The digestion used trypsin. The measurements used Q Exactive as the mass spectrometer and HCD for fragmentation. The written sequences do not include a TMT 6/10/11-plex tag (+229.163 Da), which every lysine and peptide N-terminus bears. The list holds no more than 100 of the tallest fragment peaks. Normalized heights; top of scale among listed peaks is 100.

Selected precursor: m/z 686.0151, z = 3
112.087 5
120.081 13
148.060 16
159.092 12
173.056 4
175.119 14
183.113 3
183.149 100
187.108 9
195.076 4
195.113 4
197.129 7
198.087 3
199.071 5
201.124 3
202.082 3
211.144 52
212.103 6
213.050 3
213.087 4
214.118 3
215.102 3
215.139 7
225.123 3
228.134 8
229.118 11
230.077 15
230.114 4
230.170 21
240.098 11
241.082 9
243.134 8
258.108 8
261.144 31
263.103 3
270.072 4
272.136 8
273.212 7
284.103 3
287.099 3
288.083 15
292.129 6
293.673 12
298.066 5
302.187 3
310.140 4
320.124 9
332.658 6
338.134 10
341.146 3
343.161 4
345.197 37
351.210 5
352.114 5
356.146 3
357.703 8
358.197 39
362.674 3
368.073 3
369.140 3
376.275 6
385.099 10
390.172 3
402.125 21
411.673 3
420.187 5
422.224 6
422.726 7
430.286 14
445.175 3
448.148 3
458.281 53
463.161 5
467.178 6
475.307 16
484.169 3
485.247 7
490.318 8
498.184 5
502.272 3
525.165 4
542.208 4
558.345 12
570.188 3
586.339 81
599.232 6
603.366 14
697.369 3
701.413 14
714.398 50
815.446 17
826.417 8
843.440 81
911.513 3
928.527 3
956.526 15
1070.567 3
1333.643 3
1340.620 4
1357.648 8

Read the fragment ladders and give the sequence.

The precursor sits at m/z 686.0151 with charge 3+, so the neutral mass is 2055.023 Da.

y series, reading in from the C-terminus, initial value water plus a proton (19.018):
y1 148.060: +129.042 = E
y2 261.144: +113.084 = L/I
y3 358.197: +97.053 = P
Final y -> MH+: 1697.83 = an unresolved gap

Starting from a proton (1.007), the b series reads from the N-terminus:
b1 345.197: +344.190 = D with the terminal +229.16
b2 458.281: +113.084 = L/I
b3 586.339: +128.058 = Q
b4 714.398: +128.059 = Q
b5 843.440: +129.042 = E
b6 956.526: +113.086 = L/I
b7 1070.567: +114.041 = N
b ion 1357.648: +287.081 = an unresolved gap

The complement of y 358.197 lies 341.19 from b 1357.648: an unresolved gap

Combined: DLQQELN<287.081><341.19>PLE. These steps give only the mass of each gap. I and L are not distinguished.

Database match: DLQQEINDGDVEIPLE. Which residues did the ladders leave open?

DGD weighs 287.075, for the gap of 287.081.
VEI weighs 341.195, for the gap of 341.19.
Peptide mass: 2055.021 Da (calculated).

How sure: 99%
Fragment assignments:
- 148.060: y1
- 173.056: internal-DG
- 183.149: internal-IP-CO
- 187.108: internal-DV-CO
- 201.124: internal-VE-CO
- 202.082: internal-ND-CO
- 211.144: internal-IP
- 215.102: internal-DV
- 228.134: internal-IN
- 229.118: internal-VE
- 230.077: internal-ND
- 230.114: internal-QE-CO
- 230.170: tag ion
- 240.098: internal-QE-H2O
- 243.134: y2-H2O
- 258.108: internal-QE
- 261.144: y2
- 287.099: internal-NDG
- 288.083: internal-DGD
- 343.161: internal-IND
- 345.197: b1
- 358.197: y3
- 402.125: internal-NDGD
- 430.286: a2
- 458.281: b2
- 558.345: a3
- 586.339: b3
- 697.369: b4-NH3
- 714.398: b4
- 815.446: a5
- 826.417: b5-NH3
- 843.440: b5
- 928.527: a6
- 956.526: b6
- 1070.567: b7
- 1340.620: b10-NH3
- 1357.648: b10